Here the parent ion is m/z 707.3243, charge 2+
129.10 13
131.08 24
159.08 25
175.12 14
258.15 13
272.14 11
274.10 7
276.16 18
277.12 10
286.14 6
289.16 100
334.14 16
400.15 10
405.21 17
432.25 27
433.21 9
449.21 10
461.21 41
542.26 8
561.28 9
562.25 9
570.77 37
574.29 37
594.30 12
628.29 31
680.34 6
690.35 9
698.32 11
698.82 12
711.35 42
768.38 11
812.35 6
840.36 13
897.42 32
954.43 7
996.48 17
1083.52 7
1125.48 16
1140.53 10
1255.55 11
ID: SADGSVE[+57.0215]HLGDNR
Confidence in the match: 0.60
Next best: SADGSVEH[+57.0215]LGDNR (0.15)
The site of the modification is ambiguous.
Explained peaks for the leading candidate:
ion	m/z
a2	131.08
b2	159.08
y1	175.12
VE[+57.0215]-CO internal	258.15
y2-NH3	272.14
b3	274.10
VE[+57.0215] internal	286.14
y2	289.16
b5-H2O	400.15
y7++	449.21
y4	461.21
y9++	542.26
y10++	570.77
y5	574.29
y11++	628.29
precursor-H2O++	698.32
y6	711.35
y7	897.42
y8	996.48
y9	1083.52
b11	1125.48
y10	1140.53

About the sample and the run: Sample species: Burkholderia sp. H5.7(2011). Recorded for this sample: strain: SRS-46; genome: SAMN08567954; material: cells; treatment: uranyl nitrate; dose: 1000 µM uranium; time: 1 day; medium: 4 M medium with 0.04% yeast extract. For digestion, trypsin was used. The peptides were measured on Q Exactive.